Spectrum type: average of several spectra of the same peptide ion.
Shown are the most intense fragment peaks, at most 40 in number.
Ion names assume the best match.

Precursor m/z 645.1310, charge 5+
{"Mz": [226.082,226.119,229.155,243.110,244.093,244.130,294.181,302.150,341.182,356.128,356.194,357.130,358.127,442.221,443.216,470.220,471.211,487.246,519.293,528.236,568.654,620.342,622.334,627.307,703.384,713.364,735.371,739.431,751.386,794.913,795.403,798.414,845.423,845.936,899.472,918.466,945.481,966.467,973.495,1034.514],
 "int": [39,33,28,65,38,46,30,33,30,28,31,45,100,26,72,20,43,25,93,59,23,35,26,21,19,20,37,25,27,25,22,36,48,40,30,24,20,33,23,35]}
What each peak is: b2-NH3 = 226.082 | b2 = 243.110 | y2 = 294.181 | b3 = 356.194 | y4 = 519.293 | y5 = 620.342 | y28^5 = 622.334 | y6 = 735.371 | y13++ = 751.386 | y14++ = 794.913 | y14++ iso1 = 795.403 | y15++ = 845.423 | y15++ iso1 = 845.936 | y25+++ = 918.466 | y9 = 1034.514
Proposed sequence: NQLLAEAAKHPDMLTSVRPN(deam)GLEDTPQFK
Match probability: 0.90
PTMs: deamidation on N20; Chemical formula: C140H225N39O46S; Calculated monoisotopic mass: 3220.6187 Da; Protein: Multidrug efflux pump subunit AcrB (acrB, P31224); Location: 700-728; Protein's organism: Escherichia coli; Order not fixed by the main ion series: A5-L14, V17-N20, G21-E23, P26-Q27, F28-K29

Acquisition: The specimen is from Escherichia coli. Fragmentation was carried out by HCD.